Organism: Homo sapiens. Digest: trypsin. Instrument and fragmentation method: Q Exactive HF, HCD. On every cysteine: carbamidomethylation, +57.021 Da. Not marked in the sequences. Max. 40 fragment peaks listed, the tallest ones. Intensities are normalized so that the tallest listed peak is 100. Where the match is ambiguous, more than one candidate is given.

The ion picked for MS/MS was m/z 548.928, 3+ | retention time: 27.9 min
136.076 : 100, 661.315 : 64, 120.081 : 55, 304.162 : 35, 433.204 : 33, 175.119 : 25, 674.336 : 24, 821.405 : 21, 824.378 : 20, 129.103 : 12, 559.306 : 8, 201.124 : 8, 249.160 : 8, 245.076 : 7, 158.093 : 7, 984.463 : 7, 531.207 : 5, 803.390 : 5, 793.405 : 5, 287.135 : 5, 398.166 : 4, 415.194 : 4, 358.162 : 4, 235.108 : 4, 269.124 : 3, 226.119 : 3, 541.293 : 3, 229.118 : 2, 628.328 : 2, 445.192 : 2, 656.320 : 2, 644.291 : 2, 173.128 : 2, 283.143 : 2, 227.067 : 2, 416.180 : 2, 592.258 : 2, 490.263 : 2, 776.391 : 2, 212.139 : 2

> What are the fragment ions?
175.119 y1 +R
304.162 y2 +E
433.204 y3 +E
661.315 y5 +LD
824.378 y6 +Y
559.306 b5
674.336 b6 +D
821.405 b7 +F
984.463 b8 +Y
158.093 y1-NH3
287.135 y2-NH3
415.194 y3-H2O
416.180 y3-NH3
531.207 y4-NH3
644.291 y5-NH3
212.139 b2-H2O
541.293 b5-H2O
656.320 b6-H2O
803.390 b7-H2O
793.405 a7
173.128 int(SL-CO)
201.124 int(SL)
227.067 int(ED-H2O)
229.118 int(LD)
245.076 int(ED)
358.162 int(LED)
445.192 int(SLED)
120.081 immonium F
136.076 immonium Y

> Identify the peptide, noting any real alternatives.
KTSLEDFYLDEER
Certainty: very strong, 99%
Also possible: none

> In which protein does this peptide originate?
Pigment epithelium-derived factor (SERPINF1, P36955), residues 225 to 237; the same sequence is also encoded elsewhere (other genes: 1).

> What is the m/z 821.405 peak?
For m/z 821.405, the assignment is b7: the first 7 residues (KTSLEDF), charge 1+.

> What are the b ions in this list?
b5, b6, b7 and b8.

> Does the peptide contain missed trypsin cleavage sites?
1, after K1.